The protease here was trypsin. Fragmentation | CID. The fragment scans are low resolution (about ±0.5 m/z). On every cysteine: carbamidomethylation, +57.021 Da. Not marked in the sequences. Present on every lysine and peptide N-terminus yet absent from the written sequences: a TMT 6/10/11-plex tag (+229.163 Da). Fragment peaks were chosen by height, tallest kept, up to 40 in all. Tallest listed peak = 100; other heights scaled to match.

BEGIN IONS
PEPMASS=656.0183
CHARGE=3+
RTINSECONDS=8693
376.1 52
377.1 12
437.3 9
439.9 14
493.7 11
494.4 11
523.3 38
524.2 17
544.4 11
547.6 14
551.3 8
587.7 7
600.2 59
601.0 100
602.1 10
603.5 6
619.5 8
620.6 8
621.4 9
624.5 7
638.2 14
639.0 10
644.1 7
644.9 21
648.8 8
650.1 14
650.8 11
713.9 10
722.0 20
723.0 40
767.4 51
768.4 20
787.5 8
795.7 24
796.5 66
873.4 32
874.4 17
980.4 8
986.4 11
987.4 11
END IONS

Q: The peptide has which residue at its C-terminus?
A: Residue: lysine (K).

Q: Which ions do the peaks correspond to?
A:
y1 +K 376.1
y2 +F 523.3
y4 +DE 767.4
y6 +NV 980.4
y7²⁺ +L 547.6
b6 873.4
b6²⁺ 437.3
b7 +L 986.4
b7²⁺ 493.7
b9²⁺ +NV 600.2
b12²⁺ +DEF 795.7
b10-H2O²⁺ 648.8
precursor-H2O³⁺ 650.1
y1 iso1 377.1
y2 iso1 524.2
y4 iso1 768.4
b6 iso1 874.4

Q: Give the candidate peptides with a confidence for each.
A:
1) DCPTGILNVDEFK | 98%

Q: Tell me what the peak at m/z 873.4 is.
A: That peak, m/z 873.4, is b6: the first 6 residues (DCPTGI), charge 1+.

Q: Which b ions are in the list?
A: b6, b7, b9 and b12.

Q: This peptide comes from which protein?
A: Neuron-specific calcium-binding protein hippocalcin (HPCA, P84074, Homo sapiens), residues 37 to 49.

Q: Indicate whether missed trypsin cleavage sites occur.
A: None present.